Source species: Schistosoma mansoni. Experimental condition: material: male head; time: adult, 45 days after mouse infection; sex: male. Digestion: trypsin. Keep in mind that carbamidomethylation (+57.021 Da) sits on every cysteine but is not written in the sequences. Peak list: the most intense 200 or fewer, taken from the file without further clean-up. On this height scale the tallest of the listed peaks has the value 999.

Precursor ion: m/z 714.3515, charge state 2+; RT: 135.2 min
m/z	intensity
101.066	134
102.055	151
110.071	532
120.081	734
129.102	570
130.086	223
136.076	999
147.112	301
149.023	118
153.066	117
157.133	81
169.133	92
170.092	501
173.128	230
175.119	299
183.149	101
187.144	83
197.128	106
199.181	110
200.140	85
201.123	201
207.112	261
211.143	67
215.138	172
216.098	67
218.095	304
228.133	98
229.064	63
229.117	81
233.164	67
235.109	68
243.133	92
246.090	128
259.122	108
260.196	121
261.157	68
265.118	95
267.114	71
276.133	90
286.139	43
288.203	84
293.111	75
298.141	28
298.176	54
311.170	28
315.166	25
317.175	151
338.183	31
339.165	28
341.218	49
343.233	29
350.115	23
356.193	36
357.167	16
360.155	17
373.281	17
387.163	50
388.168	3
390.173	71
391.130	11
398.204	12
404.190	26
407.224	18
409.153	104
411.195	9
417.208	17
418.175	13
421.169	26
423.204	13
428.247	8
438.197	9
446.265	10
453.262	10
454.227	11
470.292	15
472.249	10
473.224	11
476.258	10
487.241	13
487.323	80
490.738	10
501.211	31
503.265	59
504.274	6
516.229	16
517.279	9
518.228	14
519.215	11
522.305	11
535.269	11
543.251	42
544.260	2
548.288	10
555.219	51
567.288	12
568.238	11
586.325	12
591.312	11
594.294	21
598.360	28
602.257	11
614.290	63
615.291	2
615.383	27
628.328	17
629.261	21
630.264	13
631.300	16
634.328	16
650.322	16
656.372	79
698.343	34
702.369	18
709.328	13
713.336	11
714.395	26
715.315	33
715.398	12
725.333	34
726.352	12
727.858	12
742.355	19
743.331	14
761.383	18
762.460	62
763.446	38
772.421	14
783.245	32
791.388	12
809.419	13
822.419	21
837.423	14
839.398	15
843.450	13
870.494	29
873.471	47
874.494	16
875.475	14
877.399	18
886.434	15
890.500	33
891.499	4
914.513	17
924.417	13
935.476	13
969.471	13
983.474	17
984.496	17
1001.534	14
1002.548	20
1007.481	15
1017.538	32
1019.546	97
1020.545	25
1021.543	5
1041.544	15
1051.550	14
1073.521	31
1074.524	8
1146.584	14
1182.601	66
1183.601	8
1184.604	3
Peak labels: imm. E = 102.055, imm. F = 120.081, y1-H2O = 129.102, y1-NH3 = 130.086, imm. Y = 136.076, y1 = 147.112, a2 = 218.095, b2-NH3 = 229.064, b2 = 246.090, y2 = 260.196, internal-NIL = 341.218, internal-QNI = 356.193, y3 = 373.281, internal-FQN = 390.173, internal-QFQ = 404.190, b3 = 409.153, internal-YEQ = 421.169, y4-NH3 = 470.292, y4 = 487.323, internal-YEQF = 568.238, y5-NH3 = 598.360, y5 = 615.383, y6 = 762.460, y7-NH3 = 873.471, y7 = 890.500, y7 isotope = 891.499, y8-H2O = 1001.534, y8 = 1019.546, y8 isotope = 1020.545, y8 2nd isotope = 1021.543, y9 = 1182.601, y9 isotope = 1183.601, y9 2nd isotope = 1184.604
Proposed sequence: NMYEQFQNILK
Confidence: 99%
PTMs: none
Elemental formula: C64H98N16O19S
Calculated monoisotopic mass: 1426.6915 Da
Backbone bonds with an ion: 9 of 10
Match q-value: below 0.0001
Measured neutral mass: 1426.688 Da
Residues whose order the peaks leave open: N1-M2